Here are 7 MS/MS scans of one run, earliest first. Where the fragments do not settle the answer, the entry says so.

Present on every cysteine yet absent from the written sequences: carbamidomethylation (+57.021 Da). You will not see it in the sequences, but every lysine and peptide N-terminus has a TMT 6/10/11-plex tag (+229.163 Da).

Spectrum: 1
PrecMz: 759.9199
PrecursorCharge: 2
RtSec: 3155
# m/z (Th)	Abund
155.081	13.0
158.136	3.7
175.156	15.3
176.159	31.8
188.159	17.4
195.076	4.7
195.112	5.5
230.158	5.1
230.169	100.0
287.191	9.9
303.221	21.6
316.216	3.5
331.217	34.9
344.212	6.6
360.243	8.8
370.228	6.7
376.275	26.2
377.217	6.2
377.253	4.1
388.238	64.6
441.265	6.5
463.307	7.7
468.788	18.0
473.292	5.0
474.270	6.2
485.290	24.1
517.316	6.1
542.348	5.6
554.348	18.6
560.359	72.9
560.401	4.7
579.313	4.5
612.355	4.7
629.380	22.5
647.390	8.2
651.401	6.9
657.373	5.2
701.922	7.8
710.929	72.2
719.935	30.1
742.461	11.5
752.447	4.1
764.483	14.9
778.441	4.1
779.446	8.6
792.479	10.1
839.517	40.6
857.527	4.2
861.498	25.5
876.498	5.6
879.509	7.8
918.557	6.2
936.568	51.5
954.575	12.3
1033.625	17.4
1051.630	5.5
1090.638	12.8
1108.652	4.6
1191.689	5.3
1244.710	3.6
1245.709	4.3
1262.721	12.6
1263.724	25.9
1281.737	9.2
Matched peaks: 376.275 [y1 +K], 463.307 [y2 +S], 560.359 [y3 +P], 331.217 [b1 +T], 388.238 [b2 +G], 485.290 [b3 +P], 792.479 [b6 +PPI], 542.348 [y3-H2O], 629.380 [y4-H3PO4], 742.461 [y5-H3PO4], 839.517 [y6-H3PO4], 936.568 [y7-H3PO4], 468.788 [y7-H3PO4++], 1033.625 [y8-H3PO4], 517.316 [y8-H3PO4++], 1090.638 [y9-H3PO4], 370.228 [b2-H2O], 861.498 [b7-H3PO4], 303.221 [a1], 360.243 [a2], 764.483 [a6], 710.929 [precursor-H3PO4++], 155.081 [internal GP], 195.112 [internal PP], 230.169 [intact tag]
Best match: TGPPPIS[Phospho]PSK
Estimated confidence: secure
PTMs: phosphorylation on S7; Intensity explained: 67%

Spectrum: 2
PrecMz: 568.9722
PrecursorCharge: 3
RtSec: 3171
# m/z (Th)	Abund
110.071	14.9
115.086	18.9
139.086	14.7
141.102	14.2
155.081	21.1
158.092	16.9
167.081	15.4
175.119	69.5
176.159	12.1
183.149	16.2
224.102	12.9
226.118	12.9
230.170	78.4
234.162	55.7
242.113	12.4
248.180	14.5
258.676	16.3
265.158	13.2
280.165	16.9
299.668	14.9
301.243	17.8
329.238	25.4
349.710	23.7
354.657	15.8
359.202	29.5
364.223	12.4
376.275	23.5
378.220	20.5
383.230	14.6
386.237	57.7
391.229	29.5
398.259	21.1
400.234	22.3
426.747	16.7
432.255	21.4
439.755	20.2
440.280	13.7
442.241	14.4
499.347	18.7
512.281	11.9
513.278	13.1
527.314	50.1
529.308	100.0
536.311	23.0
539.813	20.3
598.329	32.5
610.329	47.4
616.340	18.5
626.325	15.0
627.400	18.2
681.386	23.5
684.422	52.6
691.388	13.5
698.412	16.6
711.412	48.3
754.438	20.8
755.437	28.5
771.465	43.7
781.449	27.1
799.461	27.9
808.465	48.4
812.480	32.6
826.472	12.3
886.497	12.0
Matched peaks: 175.119 [y1 +R], 432.255 [y4 +GSL], 529.308 [y5 +P], 265.158 [y5++], 698.412 [b5], 349.710 [b5++], 799.461 [b6 +T], 400.234 [b6++], 158.092 [y1-NH3], 512.281 [y5-NH3], 598.329 [y6-H3PO4], 299.668 [y6-H3PO4++], 711.412 [y7-H3PO4], 808.465 [y8-H3PO4], 440.280 [b2-NH3], 527.314 [b3-NH3], 681.386 [b5-NH3], 781.449 [b6-H2O], 391.229 [b6-H2O++], 439.755 [b7-H2O++], 539.813 [b9-H3PO4++], 771.465 [a6], 536.311 [precursor-H3PO4+++], 155.081 [internal PG], 224.102 [internal SPG-H2O], 242.113 [internal SPG], 230.170 [intact tag]
Best match: RASPGTPLS[Phospho]PGSLR
Estimated confidence: probable
PTMs: phosphorylation on S9; Intensity explained: 51%

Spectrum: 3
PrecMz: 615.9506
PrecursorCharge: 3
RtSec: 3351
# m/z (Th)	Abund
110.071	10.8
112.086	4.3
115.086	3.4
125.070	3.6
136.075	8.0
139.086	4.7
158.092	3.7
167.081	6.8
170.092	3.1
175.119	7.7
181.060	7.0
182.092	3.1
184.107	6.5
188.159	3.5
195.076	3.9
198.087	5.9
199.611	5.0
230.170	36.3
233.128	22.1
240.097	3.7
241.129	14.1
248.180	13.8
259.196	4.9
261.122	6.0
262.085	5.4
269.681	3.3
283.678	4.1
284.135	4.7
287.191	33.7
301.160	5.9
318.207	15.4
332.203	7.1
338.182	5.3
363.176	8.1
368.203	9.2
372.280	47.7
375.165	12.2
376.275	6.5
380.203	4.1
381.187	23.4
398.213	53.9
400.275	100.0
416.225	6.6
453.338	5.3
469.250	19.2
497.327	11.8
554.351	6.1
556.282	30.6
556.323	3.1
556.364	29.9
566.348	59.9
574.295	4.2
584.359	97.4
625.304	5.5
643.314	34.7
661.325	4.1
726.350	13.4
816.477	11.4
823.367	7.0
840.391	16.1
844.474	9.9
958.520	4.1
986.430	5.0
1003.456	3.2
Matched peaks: 175.119 [y1 +R], 287.191 [b1 +G], 400.275 [b2 +L], 497.327 [b3 +P], 584.359 [b4 +S], 844.474 [b6 +PY], 958.520 [b7 +N], 158.092 [y1-NH3], 301.160 [y3-H3PO4], 398.213 [y4-H3PO4], 199.611 [y4-H3PO4++], 469.250 [y5-H3PO4], 556.282 [y6-H3PO4], 643.314 [y7-H3PO4], 566.348 [b4-H2O], 259.196 [a1], 372.280 [a2], 556.364 [a4], 816.477 [a6], 233.128 [internal PY-CO], 261.122 [internal PY], 262.085 [internal NM[Oxidation]], 375.165 [internal PYN], 112.086 [R-NH3 immonium], 136.075 [Y immonium], 230.170 [intact tag]
Best match: GLPSPYNM[Oxidation]SSAPGS[Phospho]R
Estimated confidence: secure
PTMs: oxidation on M8 and phosphorylation on S14; Intensity explained: 72%

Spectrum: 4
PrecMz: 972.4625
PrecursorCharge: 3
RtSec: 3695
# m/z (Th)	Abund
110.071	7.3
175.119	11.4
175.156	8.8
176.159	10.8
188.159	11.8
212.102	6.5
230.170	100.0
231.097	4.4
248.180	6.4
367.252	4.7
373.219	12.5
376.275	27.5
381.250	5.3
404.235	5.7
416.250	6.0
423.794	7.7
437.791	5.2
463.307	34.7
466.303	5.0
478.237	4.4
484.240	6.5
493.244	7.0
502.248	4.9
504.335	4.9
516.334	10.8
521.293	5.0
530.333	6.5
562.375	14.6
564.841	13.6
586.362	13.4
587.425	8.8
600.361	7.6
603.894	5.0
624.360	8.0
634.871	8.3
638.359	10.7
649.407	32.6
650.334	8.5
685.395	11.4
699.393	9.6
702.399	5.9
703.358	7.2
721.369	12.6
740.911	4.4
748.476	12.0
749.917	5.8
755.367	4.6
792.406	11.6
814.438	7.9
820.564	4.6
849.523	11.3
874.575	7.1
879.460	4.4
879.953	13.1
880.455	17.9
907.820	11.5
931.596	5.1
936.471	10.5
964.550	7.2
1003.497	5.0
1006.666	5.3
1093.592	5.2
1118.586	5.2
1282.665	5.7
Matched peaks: no ion series assigned
Best match: no confident match

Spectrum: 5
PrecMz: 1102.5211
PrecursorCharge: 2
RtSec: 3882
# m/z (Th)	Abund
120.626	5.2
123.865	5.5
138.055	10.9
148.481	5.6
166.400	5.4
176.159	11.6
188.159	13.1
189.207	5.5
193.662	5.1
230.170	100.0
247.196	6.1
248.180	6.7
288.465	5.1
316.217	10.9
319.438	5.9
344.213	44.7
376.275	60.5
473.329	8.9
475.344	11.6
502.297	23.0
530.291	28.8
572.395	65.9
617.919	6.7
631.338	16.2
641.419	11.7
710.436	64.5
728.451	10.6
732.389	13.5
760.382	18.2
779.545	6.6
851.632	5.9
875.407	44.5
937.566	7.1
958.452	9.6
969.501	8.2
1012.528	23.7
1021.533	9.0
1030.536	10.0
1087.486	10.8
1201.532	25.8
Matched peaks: 376.275 [y1 +K], 475.344 [y2 +V], 572.395 [y3 +P], 344.213 [b1 +N], 530.291 [b2 +W], 631.338 [b3 +T], 760.382 [b4 +E], 875.407 [b5 +D], 641.419 [y4-H3PO4], 728.451 [y5-H3PO4], 1087.486 [b7-CH4SO], 1201.532 [b9-CH4SO], 316.217 [a1], 502.297 [a2], 732.389 [a4], 230.170 [intact tag]
Best match: NWTEDM[Oxidation]EGGISS[Phospho]PVK
Estimated confidence: probable
PTMs: oxidation on M6 and phosphorylation on S12; Intensity explained: 66%

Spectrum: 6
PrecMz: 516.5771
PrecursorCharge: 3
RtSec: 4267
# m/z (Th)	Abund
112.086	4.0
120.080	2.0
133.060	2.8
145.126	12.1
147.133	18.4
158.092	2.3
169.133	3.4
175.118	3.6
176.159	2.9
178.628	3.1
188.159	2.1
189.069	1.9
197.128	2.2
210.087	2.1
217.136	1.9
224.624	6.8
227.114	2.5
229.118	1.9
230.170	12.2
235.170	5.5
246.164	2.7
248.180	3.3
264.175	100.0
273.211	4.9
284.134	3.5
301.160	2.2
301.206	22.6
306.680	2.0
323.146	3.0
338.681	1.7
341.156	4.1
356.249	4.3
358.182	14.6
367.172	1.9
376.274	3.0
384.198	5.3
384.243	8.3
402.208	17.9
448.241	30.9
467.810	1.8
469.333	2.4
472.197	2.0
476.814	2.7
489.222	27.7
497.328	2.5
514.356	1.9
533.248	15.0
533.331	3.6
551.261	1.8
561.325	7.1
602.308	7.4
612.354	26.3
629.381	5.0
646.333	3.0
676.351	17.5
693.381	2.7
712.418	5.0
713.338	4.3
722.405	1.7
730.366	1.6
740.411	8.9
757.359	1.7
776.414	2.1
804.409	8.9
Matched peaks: 175.118 [y1 +R], 301.206 [b1 +A], 448.241 [b2 +M[Oxidation]], 561.325 [b3 +L], 676.351 [b4 +D], 804.409 [b5 +Q], 158.092 [y1-NH3], 402.208 [y4-H3PO4], 533.248 [y5-H3PO4], 646.333 [y6-H3PO4], 384.243 [b2-CH4SO], 497.328 [b3-CH4SO], 612.354 [b4-CH4SO], 740.411 [b5-CH4SO], 273.211 [a1], 533.331 [a3], 776.414 [a5], 112.086 [R-NH3 immonium], 230.170 [intact tag]
Best match: AM[Oxidation]LDQLMGTS[Phospho]R
Estimated confidence: uncertain
Alternative assignments: AM[Oxidation]LDQLMGT[Phospho]SR, uncertain

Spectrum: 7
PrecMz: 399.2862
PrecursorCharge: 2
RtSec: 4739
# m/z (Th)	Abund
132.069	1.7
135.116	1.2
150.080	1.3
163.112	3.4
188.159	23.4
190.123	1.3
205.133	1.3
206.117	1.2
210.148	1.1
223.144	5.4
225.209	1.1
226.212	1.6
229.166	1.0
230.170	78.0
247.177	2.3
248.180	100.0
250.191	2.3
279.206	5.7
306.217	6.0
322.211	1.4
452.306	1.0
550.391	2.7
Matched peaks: no ion series assigned
Best match: no reliable match

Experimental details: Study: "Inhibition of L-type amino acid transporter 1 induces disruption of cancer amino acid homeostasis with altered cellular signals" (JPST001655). Material from Homo sapiens was analysed. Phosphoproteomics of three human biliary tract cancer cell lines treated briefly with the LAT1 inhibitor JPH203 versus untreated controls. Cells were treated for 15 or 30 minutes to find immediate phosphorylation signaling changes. Sample conditions: material: biliary tract cancer cells; strain: KKU-100; time: 30 min; extract: Fe(III)-IMAC phosphopeptide enrichment. Proteins were proteolysed with trypsin. Which instrument? Q Exactive.